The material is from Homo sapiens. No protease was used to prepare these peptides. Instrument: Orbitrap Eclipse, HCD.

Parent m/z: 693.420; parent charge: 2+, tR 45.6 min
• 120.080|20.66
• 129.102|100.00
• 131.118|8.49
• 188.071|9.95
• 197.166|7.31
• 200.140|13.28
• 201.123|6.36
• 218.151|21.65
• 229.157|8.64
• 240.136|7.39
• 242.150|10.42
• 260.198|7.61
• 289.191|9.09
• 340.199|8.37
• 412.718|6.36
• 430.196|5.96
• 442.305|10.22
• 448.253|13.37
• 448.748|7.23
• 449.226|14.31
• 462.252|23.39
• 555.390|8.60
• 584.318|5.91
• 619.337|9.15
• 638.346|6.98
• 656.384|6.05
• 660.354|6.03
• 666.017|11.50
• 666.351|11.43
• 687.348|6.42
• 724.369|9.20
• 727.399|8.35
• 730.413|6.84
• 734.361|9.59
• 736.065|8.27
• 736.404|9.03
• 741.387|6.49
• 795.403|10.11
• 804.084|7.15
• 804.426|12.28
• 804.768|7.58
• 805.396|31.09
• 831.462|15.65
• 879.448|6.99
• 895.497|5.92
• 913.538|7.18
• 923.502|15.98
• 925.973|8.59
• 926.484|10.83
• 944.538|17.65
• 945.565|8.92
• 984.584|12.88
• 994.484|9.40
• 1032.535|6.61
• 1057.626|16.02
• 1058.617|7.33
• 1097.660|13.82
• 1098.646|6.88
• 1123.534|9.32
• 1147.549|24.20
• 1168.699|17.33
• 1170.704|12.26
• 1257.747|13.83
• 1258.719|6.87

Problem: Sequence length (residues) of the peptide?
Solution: Residue count: 13.

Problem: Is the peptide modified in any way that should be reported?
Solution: No reportable modification.

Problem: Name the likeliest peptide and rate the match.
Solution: KSILLTEQALAKA
Match confidence: very strong

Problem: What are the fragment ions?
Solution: 218.151 y2 | 289.191 y3 | 730.413 y7 | 831.462 y8 | 944.538 y9 | 1057.626 y10 | 1170.704 y11 | 1257.747 y12 | 442.305 b4 | 555.390 b5 | 913.538 b8 | 984.584 b9 | 1097.660 b10 | 1168.699 b11 | 200.140 y2-H2O | 201.123 y2-NH3 | 430.196 int(TEQA)

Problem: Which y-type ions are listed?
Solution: y2, y3, y7, y8, y9, y10, y11 and y12.